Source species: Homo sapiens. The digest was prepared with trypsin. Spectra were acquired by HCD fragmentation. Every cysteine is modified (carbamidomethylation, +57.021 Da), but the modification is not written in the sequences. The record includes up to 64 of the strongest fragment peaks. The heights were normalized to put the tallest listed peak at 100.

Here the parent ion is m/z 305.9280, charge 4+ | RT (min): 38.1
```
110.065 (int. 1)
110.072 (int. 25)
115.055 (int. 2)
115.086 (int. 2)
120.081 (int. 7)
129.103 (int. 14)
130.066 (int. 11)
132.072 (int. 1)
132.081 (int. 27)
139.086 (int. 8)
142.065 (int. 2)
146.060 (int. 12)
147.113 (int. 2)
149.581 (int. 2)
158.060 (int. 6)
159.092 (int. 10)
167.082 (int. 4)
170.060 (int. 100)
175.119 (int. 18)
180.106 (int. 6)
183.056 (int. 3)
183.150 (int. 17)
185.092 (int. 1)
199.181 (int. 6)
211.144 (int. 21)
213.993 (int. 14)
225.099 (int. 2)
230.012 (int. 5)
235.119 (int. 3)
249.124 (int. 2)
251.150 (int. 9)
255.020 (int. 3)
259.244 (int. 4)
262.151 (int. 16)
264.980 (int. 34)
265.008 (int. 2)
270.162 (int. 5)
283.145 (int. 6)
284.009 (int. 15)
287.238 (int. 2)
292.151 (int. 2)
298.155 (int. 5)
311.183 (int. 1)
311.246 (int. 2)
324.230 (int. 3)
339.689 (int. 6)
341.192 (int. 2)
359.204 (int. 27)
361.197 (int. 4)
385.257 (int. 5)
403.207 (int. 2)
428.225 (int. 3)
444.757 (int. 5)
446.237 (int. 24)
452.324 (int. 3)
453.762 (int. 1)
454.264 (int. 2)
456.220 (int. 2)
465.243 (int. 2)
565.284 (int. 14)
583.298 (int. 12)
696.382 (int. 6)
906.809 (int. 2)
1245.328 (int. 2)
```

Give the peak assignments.
110.07 (imm H), 149.58 (b(2)-NH3²⁺), 159.09 (imm W), 175.12 (y(1)), 180.11 (y(3)²⁺), 262.15 (y(2)), 283.15 (y(5)-H2O²⁺), 292.15 (y(5)²⁺), 298.16 (b(2)-NH3), 324.23 (PLI internal), 339.69 (y(6)-H2O²⁺), 341.19 (y(3)-H2O), 359.20 (y(3)), 428.23 (y(4)-H2O), 444.76 (y(8)-H2O²⁺), 446.24 (y(4)), 452.32 (KPLI internal), 453.76 (y(8)²⁺), 565.28 (y(5)-H2O), 583.30 (y(5)), 696.38 (y(6))

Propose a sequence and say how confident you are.
WKPLIHSPSR
Reliability: 99%

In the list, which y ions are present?
y1, y2, y3, y4, y5, y6 and y8.

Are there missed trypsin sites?
None.